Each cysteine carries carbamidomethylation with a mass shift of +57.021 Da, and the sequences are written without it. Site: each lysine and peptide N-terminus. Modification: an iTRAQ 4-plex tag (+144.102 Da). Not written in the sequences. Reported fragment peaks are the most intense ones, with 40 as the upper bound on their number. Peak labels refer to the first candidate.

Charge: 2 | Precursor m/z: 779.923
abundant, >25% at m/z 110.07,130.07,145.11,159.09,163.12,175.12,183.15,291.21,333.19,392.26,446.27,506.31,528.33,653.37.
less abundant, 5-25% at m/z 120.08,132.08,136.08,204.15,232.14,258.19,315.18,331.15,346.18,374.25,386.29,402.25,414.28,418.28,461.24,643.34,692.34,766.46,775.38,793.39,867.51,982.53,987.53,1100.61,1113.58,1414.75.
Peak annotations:
- 291.21: y(1) +K
- 392.26: y(2) +T
- 506.31: y(3) +N
- 653.37: y(4) +F
- 766.46: y(5) +L
- 867.51: y(6) +T
- 982.53: y(7) +D
- 1113.58: y(8) +M
- 232.14: b(1) +S
- 333.19: b(2) +T
- 446.27: b(3) +L
- 692.34: b(5) +MD
- 793.39: b(6) +T
- 374.25: y(2)-H2O
- 315.18: b(2)-H2O
- 775.38: b(6)-H2O
- 204.15: a(1)
- 418.28: a(3)
- 120.08: imm. F
- 145.11: tag ion
Sequence: STLMDTLFNTK (high)
PTMs: only the fixed ones
Chemical formula: C63[13C]6H115N15[15N]2O21S
Backbone bonds with an ion: 10 of 10
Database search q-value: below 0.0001
Observed mass: 1557.831 Da

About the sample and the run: Source species: Mus musculus. Recorded for this sample: material: sperm; itraq mix: Cmtm4 knockout and wild type. Digestion of the proteins employed trypsin. What were the spectra measured on? Q Exactive.